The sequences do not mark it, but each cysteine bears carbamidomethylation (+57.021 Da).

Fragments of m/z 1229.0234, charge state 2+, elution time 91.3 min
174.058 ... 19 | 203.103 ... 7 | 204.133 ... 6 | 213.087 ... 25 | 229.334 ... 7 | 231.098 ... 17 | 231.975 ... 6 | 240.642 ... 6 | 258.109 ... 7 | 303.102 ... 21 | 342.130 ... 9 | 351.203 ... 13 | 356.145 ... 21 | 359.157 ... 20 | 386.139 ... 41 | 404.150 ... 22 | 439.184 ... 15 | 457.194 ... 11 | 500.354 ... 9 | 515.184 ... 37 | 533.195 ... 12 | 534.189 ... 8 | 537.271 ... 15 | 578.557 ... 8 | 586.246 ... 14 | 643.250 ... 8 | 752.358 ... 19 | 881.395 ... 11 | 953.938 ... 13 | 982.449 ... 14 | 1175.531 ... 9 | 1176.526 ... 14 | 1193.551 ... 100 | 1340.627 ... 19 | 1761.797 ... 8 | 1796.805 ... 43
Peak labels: 1193.551 [y11], 1796.805 [y16], 386.139 [b3-H2O], 515.184 [b4-H2O], 213.087 [int. ET-H2O], 404.150 [b3], 303.102 [b2], 356.145 [int. PEE], 359.157 [int. TEQ], 752.358 [y7], 1340.627 [y12], 174.058 [b1], 231.098 [int. ET], 537.271 [y5], 1176.526 [y11-NH3], 982.449 [y9], 351.203 [y3], 953.938 [y17-H2O++], 533.195 [b4], 457.194 [int. PEET], 881.395 [y8], 1175.531 [y11-H2O], 643.250 [b5-H2O], 203.103 [int. ET-CO], 258.109 [int. EQ], 204.133 [y2]
Likeliest peptide: [Acetyl]-METEQPEETFPNTETNGEFGK
How sure: 99%
Calculated mass: 2456.0326 Da
Mass error: -0.1 ppm
Explained intensity: 86%
Bonds covered: 13 of 20
From protein: Heterogeneous nuclear ribonucleoprotein K (HNRNPK, P61978)
Precursor neutral mass: 2456.032 Da
Order taken from the database: P6-T9, P11-N12, T15-N16, G17-E18, G20-K21

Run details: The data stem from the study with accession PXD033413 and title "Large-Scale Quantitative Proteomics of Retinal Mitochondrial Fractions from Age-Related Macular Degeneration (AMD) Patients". Taxon: Homo sapiens. Sample details: material: retinal pigment epithelium, organelle-enriched fraction; clinical group: no AMD (Minnesota Grading System stage 1). Proteolysis was carried out with trypsin. Analysis was carried out on Orbitrap Fusion Lumos.